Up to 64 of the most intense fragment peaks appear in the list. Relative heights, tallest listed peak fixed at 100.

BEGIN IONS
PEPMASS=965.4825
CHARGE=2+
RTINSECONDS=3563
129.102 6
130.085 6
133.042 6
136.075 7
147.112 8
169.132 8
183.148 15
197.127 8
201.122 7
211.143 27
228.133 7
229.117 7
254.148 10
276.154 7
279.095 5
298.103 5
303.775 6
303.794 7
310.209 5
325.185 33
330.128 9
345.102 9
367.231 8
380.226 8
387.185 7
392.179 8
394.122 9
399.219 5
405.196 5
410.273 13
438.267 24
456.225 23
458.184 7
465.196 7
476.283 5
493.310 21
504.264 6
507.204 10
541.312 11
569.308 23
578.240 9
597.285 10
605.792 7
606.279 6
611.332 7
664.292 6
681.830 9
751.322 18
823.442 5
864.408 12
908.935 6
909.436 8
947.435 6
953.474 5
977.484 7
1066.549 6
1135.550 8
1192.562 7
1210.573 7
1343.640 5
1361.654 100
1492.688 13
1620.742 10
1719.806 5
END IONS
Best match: LPVGAMPEGTIISC[+57.0215]VEEK - 0.99
Molecular formula: C83H140N20O28S2
Precursor mass error: -4.3 ppm
Bond coverage: 15 of 17
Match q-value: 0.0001
Protein: Large ribosomal subunit protein uL2 (LOC116300781, A0A6P8IFR2)
Specificity: one end was not made by the enzyme
Order not shown by the fragments: P7-E8, G9-T10
Annotated peaks:
1361.654  y12
325.185  internal-PVGA
211.143  b2
438.267  b5
456.225  internal-PVGAM
569.308  b6
751.322  y6
183.148  a2
410.273  a5
1492.688  y13
864.408  y7
541.312  a6
1620.742  y15
254.148  internal-PVG
1135.550  y10
169.132  internal-PV-CO
367.231  b4
197.127  internal-PV
909.436  y17²⁺ iso1
147.112  y1
201.122  internal-IS
229.117  internal-VE
228.133  internal-VGA
977.484  y8
611.332  internal-PEGTII
387.185  y3-H2O
276.154  y2
133.042  imm C(cam)
504.264  y4
130.085  y1-NH3
664.292  y5
908.935  y17²⁺
1066.549  b11
129.102  y1-H2O
1343.640  y12-H2O
953.474  b10
405.196  y3
310.209  b3
1719.806  y16

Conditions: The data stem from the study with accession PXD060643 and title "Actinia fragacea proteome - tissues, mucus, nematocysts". Sample from Actinia fragacea. SDT lysis with sonication (tissues homogenised), FASP with trypsin digestion, C18 desalting; nano-LC-MS/MS on PepMap C18 column, Q Exactive HF, positive mode, data-dependent top-15 acquisition. Conditions of this sample: extract: SDT buffer protein extract, trypsin digest. Protease: trypsin. Mass spectrometer: Q Exactive HF. Fragmentation method: HCD.